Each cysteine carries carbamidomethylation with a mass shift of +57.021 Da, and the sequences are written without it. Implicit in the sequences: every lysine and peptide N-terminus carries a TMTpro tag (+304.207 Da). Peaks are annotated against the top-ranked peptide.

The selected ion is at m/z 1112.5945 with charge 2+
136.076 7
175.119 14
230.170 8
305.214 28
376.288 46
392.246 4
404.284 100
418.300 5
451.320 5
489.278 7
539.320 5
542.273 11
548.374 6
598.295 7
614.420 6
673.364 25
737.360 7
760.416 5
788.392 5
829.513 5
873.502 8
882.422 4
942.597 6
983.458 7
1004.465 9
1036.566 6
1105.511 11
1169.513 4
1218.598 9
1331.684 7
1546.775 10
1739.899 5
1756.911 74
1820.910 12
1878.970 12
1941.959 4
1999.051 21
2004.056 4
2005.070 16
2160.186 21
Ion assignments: 175.119 y1, 489.278 y4, 737.360 y6, 1169.513 y10, 1820.910 y16, 404.284 b1, 614.420 b3, 829.513 b5, 942.597 b6, 673.364 y6-CH4SO, 788.392 y7-CH4SO, 1004.465 y9-CH4SO, 1105.511 y10-CH4SO, 1218.598 y11-CH4SO, 1331.684 y12-CH4SO, 1546.775 y14-CH4SO, 1756.911 y16-CH4SO, 376.288 a1, 539.320 int(PLSQL), 305.214 whole tag
Possible peptides:
1) VPLSQLLTSEDM[Oxidation]TVSQR, probability 99%
Modifications: oxidation on M12
Formula: C88[13C]7H163N23[15N]2O33S
Theoretical neutral mass: 2223.1741 Da
Precursor mass error: +0.1 ppm
Explained intensity: 70%
Bonds covered: 8 of 16
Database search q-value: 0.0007
Protein match: Extended synaptotagmin-2 (ESYT2, A0FGR8)
Residues: 618-634
Taxon: Homo sapiens
Precursor neutral mass: 2223.174 Da
Residues whose order the peaks leave open: P2-L3, S4-Q5, T8-D11, M12-T13, V14-Q16

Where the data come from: The sample originates from Homo sapiens. Digestion: trypsin. MS used: Q Exactive HF-X. Note that fragments of known charge are reported as if singly charged.